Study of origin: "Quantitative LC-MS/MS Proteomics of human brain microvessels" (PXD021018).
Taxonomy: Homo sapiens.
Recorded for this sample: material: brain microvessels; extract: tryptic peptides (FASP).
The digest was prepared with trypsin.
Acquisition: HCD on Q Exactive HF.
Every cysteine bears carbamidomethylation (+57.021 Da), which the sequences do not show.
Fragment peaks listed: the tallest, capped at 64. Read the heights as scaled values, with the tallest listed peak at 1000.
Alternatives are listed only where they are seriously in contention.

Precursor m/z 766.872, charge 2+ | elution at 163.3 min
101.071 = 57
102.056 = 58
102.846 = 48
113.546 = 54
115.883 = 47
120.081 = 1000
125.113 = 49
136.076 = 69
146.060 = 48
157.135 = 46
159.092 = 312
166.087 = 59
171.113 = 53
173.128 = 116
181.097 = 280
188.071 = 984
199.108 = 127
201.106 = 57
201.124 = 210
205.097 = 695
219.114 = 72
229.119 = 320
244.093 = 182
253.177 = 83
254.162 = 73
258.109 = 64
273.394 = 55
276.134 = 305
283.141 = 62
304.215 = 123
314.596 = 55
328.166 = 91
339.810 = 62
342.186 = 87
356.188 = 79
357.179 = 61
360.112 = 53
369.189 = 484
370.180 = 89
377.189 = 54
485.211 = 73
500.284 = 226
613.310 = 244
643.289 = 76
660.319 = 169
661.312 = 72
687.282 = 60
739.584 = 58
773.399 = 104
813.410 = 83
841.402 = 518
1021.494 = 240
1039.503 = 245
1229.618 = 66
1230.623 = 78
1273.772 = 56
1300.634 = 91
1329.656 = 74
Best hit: RPDPFPMPTFAAW
Match probability: 99%
Formula: C74H101N17O17S; Share of listed intensity explained: 51%; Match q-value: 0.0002; Species: Homo sapiens; Neutral mass: 1531.729 Da
Peak assignments:
101.071 = 57 (unknown)
102.056 = 58 (unknown)
102.846 = 48 (unknown)
113.546 = 54 (unknown)
115.883 = 47 (unknown)
120.081 = 1000 (imm(F))
125.113 = 49 (unknown)
136.076 = 69 (unknown)
146.060 = 48 (unknown)
157.135 = 46 (unknown)
159.092 = 312 (imm(W))
166.087 = 59 (unknown)
171.113 = 53 (internal-PT-CO)
173.128 = 116 (unknown)
181.097 = 280 (internal-PT-H2O)
188.071 = 984 (unknown)
199.108 = 127 (internal-PT)
201.106 = 57 (unknown)
201.124 = 210 (unknown)
205.097 = 695 (y_1)
219.114 = 72 (internal-FA)
229.119 = 320 (unknown)
244.093 = 182 (unknown)
253.177 = 83 (unknown)
254.162 = 73 (b_2)
258.109 = 64 (unknown)
273.394 = 55 (unknown)
276.134 = 305 (y_2)
283.141 = 62 (unknown)
304.215 = 123 (unknown)
314.596 = 55 (unknown)
328.166 = 91 (unknown)
339.810 = 62 (unknown)
342.186 = 87 (unknown)
356.188 = 79 (unknown)
357.179 = 61 (unknown)
360.112 = 53 (unknown)
369.189 = 484 (b_3)
370.180 = 89 (unknown)
377.189 = 54 (unknown)
485.211 = 73 (unknown)
500.284 = 226 (unknown)
613.310 = 244 (b_5)
643.289 = 76 (unknown)
660.319 = 169 (unknown)
661.312 = 72 (unknown)
687.282 = 60 (unknown)
739.584 = 58 (unknown)
773.399 = 104 (unknown)
813.410 = 83 (a_7)
841.402 = 518 (b_7)
1021.494 = 240 (b_9-H2O)
1039.503 = 245 (b_9)
1229.618 = 66 (unknown)
1230.623 = 78 (unknown)
1273.772 = 56 (unknown)
1300.634 = 91 (unknown)
1329.656 = 74 (unknown)